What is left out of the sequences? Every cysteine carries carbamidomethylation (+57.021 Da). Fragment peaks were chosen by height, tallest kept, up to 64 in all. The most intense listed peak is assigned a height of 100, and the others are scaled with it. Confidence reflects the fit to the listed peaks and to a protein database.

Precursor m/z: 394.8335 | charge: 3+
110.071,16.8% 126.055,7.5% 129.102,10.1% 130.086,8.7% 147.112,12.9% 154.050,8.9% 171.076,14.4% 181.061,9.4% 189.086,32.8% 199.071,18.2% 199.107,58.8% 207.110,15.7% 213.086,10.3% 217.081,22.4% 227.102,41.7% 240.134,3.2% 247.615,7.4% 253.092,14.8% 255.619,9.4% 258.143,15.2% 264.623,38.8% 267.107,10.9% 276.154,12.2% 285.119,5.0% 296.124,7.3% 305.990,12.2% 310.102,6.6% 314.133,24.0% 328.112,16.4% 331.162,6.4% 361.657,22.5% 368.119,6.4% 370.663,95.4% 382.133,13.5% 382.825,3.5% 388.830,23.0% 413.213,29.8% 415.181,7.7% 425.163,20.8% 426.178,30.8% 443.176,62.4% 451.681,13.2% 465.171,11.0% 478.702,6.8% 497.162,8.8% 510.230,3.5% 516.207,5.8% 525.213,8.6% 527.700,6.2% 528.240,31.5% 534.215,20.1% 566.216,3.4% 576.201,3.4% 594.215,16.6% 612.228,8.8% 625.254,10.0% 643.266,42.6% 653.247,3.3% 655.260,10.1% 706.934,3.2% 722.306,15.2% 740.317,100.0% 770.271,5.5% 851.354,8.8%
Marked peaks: {"y6": 740.317, "y6++": 370.663, "b4": 443.176, "a2": 199.107, "y5": 643.266, "b2": 227.102, "y4++": 264.623, "internal ES-CO": 189.086, "y4": 528.240, "y7-H2O++": 426.178, "y3": 413.213, "b3": 314.133, "precursor-H2O+++": 388.830, "y6-H2O++": 361.657, "internal ES": 217.081, "b4-H2O": 425.163, "y9-H2O++": 534.215, "internal ES-H2O": 199.071, "immonium H": 110.071, "internal PDDHE": 594.215, "internal PDD": 328.112, "y3++": 207.110, "y6-H2O": 722.306, "y2-H2O": 258.143, "internal DH": 253.092, "internal DHE": 382.133, "y1": 147.112, "y2": 276.154, "internal PDDH": 465.171, "internal HE": 267.107, "internal PD": 213.086, "b6": 655.260, "y1-H2O": 129.102, "y5-H2O": 625.254, "y4-H2O++": 255.619, "internal DDHE": 497.162, "y7-H2O": 851.354, "y1-NH3": 130.086, "a4": 415.181, "b3-H2O": 296.124, "y8++": 478.702, "internal DDH": 368.119, "y4-H2O": 510.230}
Rank 1: PESEPDDHEK
Probability: 99%
Chemical formula: C48H71N13O22 | Precursor error: -4.2 ppm | Explained intensity: 87% | Backbone bonds with an ion: 8 of 9 | Observed mass: 1181.479 Da

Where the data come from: Source species: Homo sapiens. Method used for fragmentation: HCD.